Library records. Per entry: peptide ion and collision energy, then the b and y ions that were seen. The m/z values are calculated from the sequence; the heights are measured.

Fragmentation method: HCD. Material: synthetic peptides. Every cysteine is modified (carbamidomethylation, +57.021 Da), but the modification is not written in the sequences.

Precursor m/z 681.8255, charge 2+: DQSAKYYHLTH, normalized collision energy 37
```text
156.077(999) y1
244.093(336) b2
257.124(393) y2
331.125(107) b3
370.208(99) y3
402.162(24) b4
417.201(10) y6^2
481.248(21) y7^2
497.225(43) b8^2
507.267(98) y4
516.767(10) y8^2
530.257(12) b5
560.283(29) y9^2
670.331(76) y5
693.320(72) b6
833.394(74) y6
856.384(59) b7
961.489(35) y7
993.442(61) b8
1032.526(29) y8
1106.526(23) b9
1119.558(35) y9
1207.574(12) b10
```

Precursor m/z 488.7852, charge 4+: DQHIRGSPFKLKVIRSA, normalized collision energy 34
```text
177.087(36) y2
244.093(138) b2
325.672(47) b5^2
333.188(71) y3
337.221(144) y6^2
381.152(162) b3
386.917(28) y10^3
393.763(97) y7^2
397.699(125) b7^2
427.235(37) b11^3
446.272(410) y4
457.811(39) y8^2
469.933(107) b12^3
486.968(183) y13^3
502.956(25) b13^3
519.759(30) b9^2
524.663(357) y14^3
545.341(956) y5
570.349(999) y15^3
579.872(127) y10^2
583.807(81) b10^2
613.035(49) y16^3
623.388(25) y11^2
640.349(75) b11^2
651.898(48) y12^2
673.436(570) y6
786.520(257) y7
794.390(70) b7
1038.512(66) b9
```

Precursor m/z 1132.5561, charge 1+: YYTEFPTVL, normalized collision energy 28
```text
231.170(93) y2
327.134(127) b2
332.218(33) y3
428.182(111) b3
429.271(999) y4
557.224(194) b4
576.339(287) y5
704.293(171) b5
801.345(36) b6
806.429(10) y7
902.393(35) b7
1001.461(82) b8
```

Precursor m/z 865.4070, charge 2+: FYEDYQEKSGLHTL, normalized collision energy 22
```text
233.150(28) y2
311.139(177) b2
370.208(218) y3
440.182(94) b3
540.314(109) y5
555.209(196) b4
588.306(42) y10^2
627.346(179) y6
645.820(162) y11^2
710.341(336) y12^2
718.272(115) b5
749.336(927) b12^2
755.441(182) y7
791.873(111) y13^2
799.860(999) b13^2
846.330(41) b6
884.484(181) y8
975.373(168) b7
1012.542(148) y9
1103.468(49) b8
1175.605(114) y10
1190.500(66) b9
1247.521(33) b10
1290.632(110) y11
1360.606(149) b11
1419.675(100) y12
```

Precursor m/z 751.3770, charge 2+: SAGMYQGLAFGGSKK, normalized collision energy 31
```text
147.113(82) y1
159.076(133) b2
216.098(716) b3
275.208(65) y2
347.138(265) b4
362.240(50) y3
419.261(75) y4
476.283(313) y5
496.780(46) y10^2
510.202(122) b5
578.311(190) y11^2
623.351(315) y6
638.260(35) b6
643.832(85) y12^2
672.342(338) y13^2
694.388(458) y7
695.282(20) b7
707.861(75) y14^2
807.472(153) y8
864.494(999) y9
879.403(22) b9
992.552(450) y10
1026.471(8) b10
1155.616(566) y11
1286.656(43) y12
1343.678(104) y13
1355.641(8) b14
```

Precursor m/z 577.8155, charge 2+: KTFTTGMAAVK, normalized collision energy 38
```text
147.113(999) y1
246.181(244) y2
317.218(192) y3
388.255(224) y4
576.317(158) y6
677.365(329) y7
767.376(151) b7
778.413(393) y8
838.413(302) b8
925.481(318) y9
1008.518(151) b10
1026.529(407) y10
```

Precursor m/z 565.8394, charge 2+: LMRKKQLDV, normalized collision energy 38
```text
118.086(204) y1
233.113(390) y2
393.244(999) b6^2
401.233(450) b3
449.786(750) b7^2
507.300(832) b8^2
529.328(492) b4
657.423(837) b5
785.481(721) b6
1013.592(203) b8
```

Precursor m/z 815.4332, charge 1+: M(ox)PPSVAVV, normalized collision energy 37
```text
217.155(169) y2
245.095(837) b2
342.148(687) b3
429.180(639) b4
528.249(454) b5
571.345(137) y6
599.286(507) b6
668.398(999) y7
698.354(58) b7
```

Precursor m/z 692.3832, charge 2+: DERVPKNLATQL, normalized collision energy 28
```text
132.102(26) y1
245.077(53) b2
260.160(427) y2
361.208(428) y3
363.201(21) b6^2
401.178(282) b3
420.222(68) b7^2
432.245(94) y4
476.764(116) b8^2
500.246(803) b4
512.283(173) b9^2
562.807(253) b10^2
570.348(139) y10^2
597.299(67) b5
626.836(660) b11^2
634.870(999) y11^2
659.372(25) y6
725.394(261) b6
787.467(16) y7
839.437(181) b7
884.520(167) y8
952.521(281) b8
983.588(26) y9
1023.558(638) b9
1124.606(245) b10
```

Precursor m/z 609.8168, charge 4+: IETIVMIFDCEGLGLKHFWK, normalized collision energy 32
```text
147.113(146) y1
243.134(147) b2
333.192(184) y2
344.182(241) b3
457.266(86) b4
480.261(114) y3
543.316(133) y9^2
556.334(175) b5
607.838(220) y10^2
617.319(109) y4
687.375(261) b6
687.853(313) y11^2
745.366(808) y12^2
818.901(999) y13^2
875.443(185) y14^2
915.520(246) y7
940.963(107) y15^2
990.497(92) y16^2
1085.625(178) y9
```